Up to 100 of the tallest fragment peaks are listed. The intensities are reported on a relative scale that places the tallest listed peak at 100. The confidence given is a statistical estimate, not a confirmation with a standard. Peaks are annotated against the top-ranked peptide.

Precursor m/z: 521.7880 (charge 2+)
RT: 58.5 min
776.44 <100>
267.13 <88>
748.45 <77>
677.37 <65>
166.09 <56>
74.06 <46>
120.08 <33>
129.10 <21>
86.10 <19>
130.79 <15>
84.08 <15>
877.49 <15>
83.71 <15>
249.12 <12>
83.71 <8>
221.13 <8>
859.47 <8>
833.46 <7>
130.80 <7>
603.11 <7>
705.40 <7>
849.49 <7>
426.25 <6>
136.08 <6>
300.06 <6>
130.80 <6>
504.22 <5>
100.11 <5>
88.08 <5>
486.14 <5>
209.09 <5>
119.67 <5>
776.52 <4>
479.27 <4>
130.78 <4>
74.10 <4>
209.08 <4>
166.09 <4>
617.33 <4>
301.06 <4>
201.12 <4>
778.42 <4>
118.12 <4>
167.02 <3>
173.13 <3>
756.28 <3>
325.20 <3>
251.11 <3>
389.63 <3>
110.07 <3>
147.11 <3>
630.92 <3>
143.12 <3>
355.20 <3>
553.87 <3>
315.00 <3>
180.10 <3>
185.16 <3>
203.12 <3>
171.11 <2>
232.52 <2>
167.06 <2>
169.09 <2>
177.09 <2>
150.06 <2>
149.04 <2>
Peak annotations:
y1 +F	166.09
y2 +T	267.13
y6	617.33
b3 +APR	325.20
b4 +T	426.25
b7 +PPG	677.37
b8 +V	776.44
b9 +T	877.49
y2-H2O	249.12
b9-H2O	859.47
a8	748.45
a9	849.49
internal-VT-CO	173.13
internal-VT	201.12
internal-PGVT	355.20
T immonium	74.06
F immonium	120.08
Best hit: APRTPPGVTF [0.99]
Modified residues: none
Mass error: +0.7 ppm
Explained intensity: 67%
Precursor neutral mass: 1041.561 Da
Order not fixed by the main ion series: A1-R3, P5-G7

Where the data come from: The biological material was derived from Homo sapiens. Sample details: material: leukemic blasts; clinical group: acute myeloid leukemia; extract: MHC class I peptides. Proteolytic digestion was not part of the sample preparation. The spectra were recorded on Q Exactive HF.